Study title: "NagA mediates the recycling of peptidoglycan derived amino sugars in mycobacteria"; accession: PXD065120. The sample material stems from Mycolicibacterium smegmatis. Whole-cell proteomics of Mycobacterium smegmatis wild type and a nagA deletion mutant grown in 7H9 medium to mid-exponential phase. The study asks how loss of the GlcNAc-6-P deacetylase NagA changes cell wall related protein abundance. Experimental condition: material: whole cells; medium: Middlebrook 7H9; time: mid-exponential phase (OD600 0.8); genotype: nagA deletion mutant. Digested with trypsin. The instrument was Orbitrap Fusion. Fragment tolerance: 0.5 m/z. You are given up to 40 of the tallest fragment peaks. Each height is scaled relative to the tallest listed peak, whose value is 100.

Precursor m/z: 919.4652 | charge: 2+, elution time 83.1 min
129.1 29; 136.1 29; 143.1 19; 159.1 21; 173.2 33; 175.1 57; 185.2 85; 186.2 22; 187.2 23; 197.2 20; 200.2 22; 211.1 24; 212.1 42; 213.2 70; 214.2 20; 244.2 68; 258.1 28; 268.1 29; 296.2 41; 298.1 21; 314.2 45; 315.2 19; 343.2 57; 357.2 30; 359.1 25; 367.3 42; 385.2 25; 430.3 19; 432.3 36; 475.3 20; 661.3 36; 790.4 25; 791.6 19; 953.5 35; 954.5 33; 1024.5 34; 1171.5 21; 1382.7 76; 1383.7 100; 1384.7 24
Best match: VITAAPNFAYEWTAQR
Match confidence: 99%
Precursor error: -0.0 ppm
Explained intensity: 49%
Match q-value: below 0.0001
Protein match: Acyl-AMP synthetase (MSMEI_3384, I7G1Y7)
Position in protein: 289-304
Species: Mycolicibacterium smegmatis
Observed mass: 1836.916 Da
Order not shown by the fragments: V1-I2, P6-N7, T13-Q15
Peak identities: imm(Y) at 136.1, imm(W) at 159.1, y1+ at 175.1, a2+ at 185.2, b2+ at 213.2, b3-H2O+ at 296.2, b3+ at 314.2, y3-NH3+ or a4+ at 357.2, b4-H2O+ at 367.3, b4+ at 385.2, y4+ at 475.3, y5+ at 661.3, y6+ at 790.4, y7+ at 953.5, y8+ at 1024.5, y9+ at 1171.5, y11+ at 1382.7